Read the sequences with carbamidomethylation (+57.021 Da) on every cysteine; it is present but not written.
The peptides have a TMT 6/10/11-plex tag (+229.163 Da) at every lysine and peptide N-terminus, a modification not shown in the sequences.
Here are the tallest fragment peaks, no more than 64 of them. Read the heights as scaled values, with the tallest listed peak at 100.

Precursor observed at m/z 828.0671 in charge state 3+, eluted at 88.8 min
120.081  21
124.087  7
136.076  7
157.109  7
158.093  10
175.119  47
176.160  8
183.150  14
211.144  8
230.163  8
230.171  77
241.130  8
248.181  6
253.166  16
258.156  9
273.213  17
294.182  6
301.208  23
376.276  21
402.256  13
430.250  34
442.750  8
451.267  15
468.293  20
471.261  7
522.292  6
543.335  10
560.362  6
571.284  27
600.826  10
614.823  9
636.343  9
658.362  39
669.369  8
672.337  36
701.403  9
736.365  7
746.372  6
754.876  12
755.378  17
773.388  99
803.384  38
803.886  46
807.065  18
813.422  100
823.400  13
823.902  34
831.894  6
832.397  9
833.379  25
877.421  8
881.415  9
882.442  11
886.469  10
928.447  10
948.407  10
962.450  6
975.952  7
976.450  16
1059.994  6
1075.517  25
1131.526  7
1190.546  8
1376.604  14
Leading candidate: AELDDLRGEDFN[+0.9840]GSSNPLM[+15.9949]R (leaning); or AELDDLRGEDFN[+0.9840]GSSNP[+15.9949]LMR (doubtful)
Source protein: Microtubule cross-linking factor 3 (Mtcl3, Q6NZL0) | Organism: Mus musculus | Observed mass: 2481.179 Da
Marked peaks for the leading candidate:
y1+	175.12
y8+	877.42
b1+	301.21
b2+	430.25
b3+	543.34
b4+	658.36
b5+	773.39
b6+	886.47
b9++	614.82
b10++	672.34
b12++	803.38
b13++	831.89
b16++	975.95
y1-H2O+	157.11
y1-NH3+	158.09
y2-CH4SO+	258.16
y4-CH4SO+	468.29
y6-CH4SO+	669.37
y8-CH4SO+	813.42
y9-CH4SO+	928.45
y10-CH4SO+	1075.52
y11-CH4SO+	1190.55
y13-CH4SO+	1376.60
b5-H2O+	755.38
a1+	273.21
a2+	402.26
imm(F)	120.08
cleaved tag	230.17
b12++ isotope	803.89
b13++ isotope	832.40

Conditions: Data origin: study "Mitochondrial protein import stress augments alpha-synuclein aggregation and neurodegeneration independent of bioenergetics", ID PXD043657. Sample source (organism): Mus musculus. Protease for the digest: trypsin. The mass spectrometer used for acquisition was Orbitrap Fusion Lumos.